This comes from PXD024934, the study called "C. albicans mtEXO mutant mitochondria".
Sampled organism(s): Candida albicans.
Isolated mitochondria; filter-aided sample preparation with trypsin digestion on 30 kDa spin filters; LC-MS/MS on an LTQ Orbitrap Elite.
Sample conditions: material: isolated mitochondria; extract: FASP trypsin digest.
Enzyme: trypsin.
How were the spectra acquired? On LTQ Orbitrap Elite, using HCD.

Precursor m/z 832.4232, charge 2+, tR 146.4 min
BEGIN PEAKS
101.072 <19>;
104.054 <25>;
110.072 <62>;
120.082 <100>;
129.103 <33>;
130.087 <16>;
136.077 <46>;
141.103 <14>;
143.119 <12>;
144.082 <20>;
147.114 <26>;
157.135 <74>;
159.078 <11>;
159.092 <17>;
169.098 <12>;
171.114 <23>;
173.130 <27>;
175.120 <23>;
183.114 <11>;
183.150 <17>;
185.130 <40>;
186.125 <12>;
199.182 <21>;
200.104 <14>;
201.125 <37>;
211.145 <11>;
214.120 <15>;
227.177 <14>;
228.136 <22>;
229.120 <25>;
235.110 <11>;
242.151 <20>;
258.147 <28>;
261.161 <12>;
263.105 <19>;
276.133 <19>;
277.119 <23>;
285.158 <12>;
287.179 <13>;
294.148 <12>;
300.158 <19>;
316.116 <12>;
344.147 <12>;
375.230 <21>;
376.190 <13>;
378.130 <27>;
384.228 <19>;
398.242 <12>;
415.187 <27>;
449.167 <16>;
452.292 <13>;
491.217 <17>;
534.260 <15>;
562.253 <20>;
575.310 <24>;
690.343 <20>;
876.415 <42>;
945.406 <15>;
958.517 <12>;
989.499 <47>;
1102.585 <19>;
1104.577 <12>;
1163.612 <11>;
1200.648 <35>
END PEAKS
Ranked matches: {"ALDDFILWDAEVEK": 0.90}
Elemental formula: C77H114N16O25
Matched intensity: 46%
Bond coverage: 10 of 13
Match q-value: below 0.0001
Organism: Candida albicans
Measured neutral mass: 1662.832 Da
Order taken from the database: A1-L2, A10-E11, V12-E13
Peak assignments: immonium F = 120.082, y1-H2O = 129.103, y1-NH3 = 130.087, y1 = 147.114, a2 = 157.135, immonium W = 159.092, b2 = 185.130, y2-H2O = 258.147, b3 = 300.158, internal DAE = 316.116, internal LDD = 344.147, y3 = 375.230, internal DFI = 376.190, internal DDF = 378.130, b4 = 415.187, internal LDDF = 491.217, a5 = 534.260, b5 = 562.253, y5 = 575.310, y6 = 690.343, y7 = 876.415, y8 = 989.499, y9 = 1102.585